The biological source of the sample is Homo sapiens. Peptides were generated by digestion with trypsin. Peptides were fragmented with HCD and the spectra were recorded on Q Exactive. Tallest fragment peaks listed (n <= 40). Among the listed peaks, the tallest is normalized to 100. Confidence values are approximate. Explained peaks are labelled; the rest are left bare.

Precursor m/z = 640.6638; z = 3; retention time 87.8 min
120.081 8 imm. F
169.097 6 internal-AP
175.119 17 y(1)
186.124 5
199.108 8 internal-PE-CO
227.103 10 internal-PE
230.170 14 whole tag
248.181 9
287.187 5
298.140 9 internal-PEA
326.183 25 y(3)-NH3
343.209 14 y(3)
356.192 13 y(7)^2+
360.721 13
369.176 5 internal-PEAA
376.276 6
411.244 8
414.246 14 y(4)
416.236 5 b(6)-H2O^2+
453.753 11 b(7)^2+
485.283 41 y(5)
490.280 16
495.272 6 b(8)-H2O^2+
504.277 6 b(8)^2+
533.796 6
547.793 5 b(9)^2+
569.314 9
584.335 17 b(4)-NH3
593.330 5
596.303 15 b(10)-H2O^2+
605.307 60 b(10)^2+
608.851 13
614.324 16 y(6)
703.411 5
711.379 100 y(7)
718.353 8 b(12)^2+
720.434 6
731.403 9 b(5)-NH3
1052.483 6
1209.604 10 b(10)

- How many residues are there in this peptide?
  A total of 17 residues.

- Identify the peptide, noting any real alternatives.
  [+229.1629]-RAGSFTGTSDPEAAPAR [near certain, 99%]

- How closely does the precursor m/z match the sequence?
  The calculated value is m/z 640.6639, and the resulting error is -0.2 ppm.

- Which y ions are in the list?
  y1, y3, y4, y5, y6 and y7.